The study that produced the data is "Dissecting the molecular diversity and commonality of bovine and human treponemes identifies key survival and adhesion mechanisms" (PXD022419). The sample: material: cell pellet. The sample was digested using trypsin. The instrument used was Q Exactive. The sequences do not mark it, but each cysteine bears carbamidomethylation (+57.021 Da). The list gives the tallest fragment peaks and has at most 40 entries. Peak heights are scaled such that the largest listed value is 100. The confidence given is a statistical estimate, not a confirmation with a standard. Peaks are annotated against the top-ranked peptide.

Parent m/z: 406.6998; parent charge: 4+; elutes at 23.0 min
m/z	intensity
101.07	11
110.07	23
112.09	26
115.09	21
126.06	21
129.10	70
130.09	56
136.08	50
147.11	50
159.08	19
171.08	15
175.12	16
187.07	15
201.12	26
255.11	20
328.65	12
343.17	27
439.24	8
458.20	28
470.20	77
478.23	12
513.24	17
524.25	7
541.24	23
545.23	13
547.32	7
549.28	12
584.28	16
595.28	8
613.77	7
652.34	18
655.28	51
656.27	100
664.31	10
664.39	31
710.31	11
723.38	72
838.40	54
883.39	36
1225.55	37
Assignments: 147.11 is y_1, 652.34 is y_5, 723.38 is y_6, 838.40 is y_7, 129.10 is y_1-H2O, 130.09 is y_1-NH3, 201.12 is y_2-NH3, 470.20 is b_4-NH3, 541.24 is b_5-NH3, 655.28 is b_6-H2O, 656.27 is b_6-NH3, 883.39 is b_8-H2O, 1225.55 is b_11-H2O, 613.77 is b_11-NH3++, 101.07 is a_1, 159.08 is internal-AD-CO, 187.07 is internal-AD, 343.17 is internal-DRA, 458.20 is internal-DRAD, 112.09 is Imm-R-NH3, 136.08 is Imm-Y
Peptide call: QSDRADIDADRYAK (confidence 90%)
Molecular formula: C66H106N22O26; Calculated monoisotopic mass: 1622.7649 Da; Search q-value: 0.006; Protein: Flagellar protein FlbB (FUT82_14760, A0A0B7GTV2); Observed mass: 1622.770 Da; Residues the ladder does not order: Q1-I7, D10-A13